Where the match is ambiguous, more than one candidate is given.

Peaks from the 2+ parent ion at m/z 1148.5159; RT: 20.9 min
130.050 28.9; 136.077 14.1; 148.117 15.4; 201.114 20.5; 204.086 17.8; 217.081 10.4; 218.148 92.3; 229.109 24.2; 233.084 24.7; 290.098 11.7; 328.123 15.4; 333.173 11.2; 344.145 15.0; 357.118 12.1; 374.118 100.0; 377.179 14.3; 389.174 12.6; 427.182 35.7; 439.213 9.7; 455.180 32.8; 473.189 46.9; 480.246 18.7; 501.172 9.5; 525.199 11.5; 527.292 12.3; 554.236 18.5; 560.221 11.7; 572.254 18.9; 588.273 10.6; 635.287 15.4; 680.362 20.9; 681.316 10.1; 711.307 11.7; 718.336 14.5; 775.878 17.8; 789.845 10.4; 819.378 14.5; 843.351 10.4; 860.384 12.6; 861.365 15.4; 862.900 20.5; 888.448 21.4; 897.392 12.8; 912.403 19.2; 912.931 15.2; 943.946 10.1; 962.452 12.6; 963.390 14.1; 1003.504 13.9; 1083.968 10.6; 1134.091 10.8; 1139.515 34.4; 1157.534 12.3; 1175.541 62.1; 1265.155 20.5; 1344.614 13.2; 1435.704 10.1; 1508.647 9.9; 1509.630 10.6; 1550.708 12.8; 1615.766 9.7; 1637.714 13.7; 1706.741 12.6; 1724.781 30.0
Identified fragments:
a2	217.081
y2	218.148
internal-SSD	290.098
y3	333.173
internal-DEV	344.145
b3	374.118
b4-H2O	455.180
b4	473.189
y4	480.246
b5-H2O	554.236
b5	572.254
y11++	588.273
y6	680.362
y13++	718.336
y14++	775.878
y15++	819.378
b8-H2O	843.351
b8	861.365
y16++	862.900
y8	888.448
y17++	912.403
y9	1003.504
y20++	1083.968
precursor-H2O++	1139.515
y11-H2O	1157.534
y11	1175.541
y13	1435.704
y14	1550.708
y15	1637.714
y16-H2O	1706.741
y16	1724.781
Rank 1: EDEVVSSDFIGDDHASIFDAK (confidence 99%)
Mods: none
Chemical formula: C99H146N24O39
Calculated mass: 2295.0179 Da
Mass error: -0.3 ppm
Share of listed intensity explained: 61%
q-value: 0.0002
Source protein: Glyceraldehyde-3-phosphate dehydrogenase (410122, A0A088AHC8)
Residues: 275-295
Species: Apis mellifera
Measured neutral mass: 2295.017 Da
Residues whose order the peaks leave open: D2-E3, F9-I10, G11-D12, H14-A15, S16-I17, A20-K21

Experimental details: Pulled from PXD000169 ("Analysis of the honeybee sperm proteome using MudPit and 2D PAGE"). The sample was taken from Apis mellifera. Recorded for this sample: material: sperm; time: adult male, 2-3 weeks after emergence; method: MudPIT, strong cation exchange then C18, Agilent QTOF. Proteins were proteolysed with trypsin.